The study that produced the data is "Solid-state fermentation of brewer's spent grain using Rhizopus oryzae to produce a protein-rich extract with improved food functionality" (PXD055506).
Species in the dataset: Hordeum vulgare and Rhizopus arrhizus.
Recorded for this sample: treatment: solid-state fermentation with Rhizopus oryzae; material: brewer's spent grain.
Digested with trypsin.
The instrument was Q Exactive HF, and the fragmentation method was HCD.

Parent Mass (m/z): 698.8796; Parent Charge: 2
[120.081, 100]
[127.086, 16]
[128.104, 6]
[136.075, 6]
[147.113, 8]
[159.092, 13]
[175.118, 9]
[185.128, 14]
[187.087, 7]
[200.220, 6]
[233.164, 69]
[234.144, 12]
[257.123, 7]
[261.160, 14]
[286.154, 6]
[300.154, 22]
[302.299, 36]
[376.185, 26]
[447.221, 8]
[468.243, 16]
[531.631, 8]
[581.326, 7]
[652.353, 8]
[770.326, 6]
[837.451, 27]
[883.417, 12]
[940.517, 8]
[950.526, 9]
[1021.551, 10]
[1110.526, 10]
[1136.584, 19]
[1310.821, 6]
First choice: FIDALGQALYASK, probability 0.99
Modified residues: none | Elemental formula: C65H101N15O19 | Bond coverage: 8 of 12 | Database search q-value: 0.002 | Protein's organism: Rhizopus oryzae | Measured neutral mass: 1395.745 Da
Matched peaks: y1 +K 147.113, y2 +S 234.144, y4 +YA 468.243, y5 +L 581.326, y8 +GQA 837.451, y9 +L 950.526, y11 +DA 1136.584, b2 +FI 261.160, b3 +D 376.185, b4 +A 447.221, a2 233.164, internal-AL 185.128, internal-GQA 257.123, internal-IDA 300.154, Imm-F 120.081, Imm-Y 136.075